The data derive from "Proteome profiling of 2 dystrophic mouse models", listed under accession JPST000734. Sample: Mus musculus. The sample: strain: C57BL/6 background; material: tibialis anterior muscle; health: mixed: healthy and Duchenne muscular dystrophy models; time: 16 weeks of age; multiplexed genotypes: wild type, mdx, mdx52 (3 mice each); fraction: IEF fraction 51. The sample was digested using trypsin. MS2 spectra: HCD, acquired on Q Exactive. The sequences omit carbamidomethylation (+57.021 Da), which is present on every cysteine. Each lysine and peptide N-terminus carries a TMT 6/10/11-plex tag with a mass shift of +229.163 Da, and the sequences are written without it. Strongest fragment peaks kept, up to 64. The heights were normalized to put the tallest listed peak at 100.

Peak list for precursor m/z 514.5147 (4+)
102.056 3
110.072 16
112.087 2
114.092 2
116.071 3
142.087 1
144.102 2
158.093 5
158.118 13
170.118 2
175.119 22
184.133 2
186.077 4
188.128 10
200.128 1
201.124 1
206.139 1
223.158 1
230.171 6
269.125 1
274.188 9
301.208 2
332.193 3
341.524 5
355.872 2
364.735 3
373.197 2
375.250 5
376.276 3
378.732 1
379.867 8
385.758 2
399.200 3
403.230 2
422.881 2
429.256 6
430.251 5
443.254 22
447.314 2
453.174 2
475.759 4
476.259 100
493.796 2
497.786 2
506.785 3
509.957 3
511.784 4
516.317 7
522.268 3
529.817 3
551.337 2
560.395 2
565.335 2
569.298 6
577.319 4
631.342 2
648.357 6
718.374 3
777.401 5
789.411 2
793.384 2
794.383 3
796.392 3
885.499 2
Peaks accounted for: 175.119 is y1, 274.188 is y2, 403.230 is y3, 516.317 is y4, 631.342 is y5, 718.374 is y6, 789.411 is y7, 378.732 is b5^2, 885.499 is b6, 443.254 is b6^2, 511.784 is b7^2, 341.524 is b7^3, 569.298 is b8^2, 379.867 is b8^3, 422.881 is b9^3, 158.093 is y1-NH3, 453.174 is HDEA internal, 102.056 is immonium E, 110.072 is immonium H, 112.087 is immonium R-NH3, 230.171 is whole tag
Candidates:
1. RSPSVEHDEASDLEVR, probability 99%
Mods: only the fixed ones; Formula: C82[13C]4H140N25[15N]O32; Mass error: +3.2 ppm; Backbone bonds with an ion: 11 of 15; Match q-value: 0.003; Species: Mus musculus; Measured neutral mass: 2054.030 Da; Termini: one end was not made by the enzyme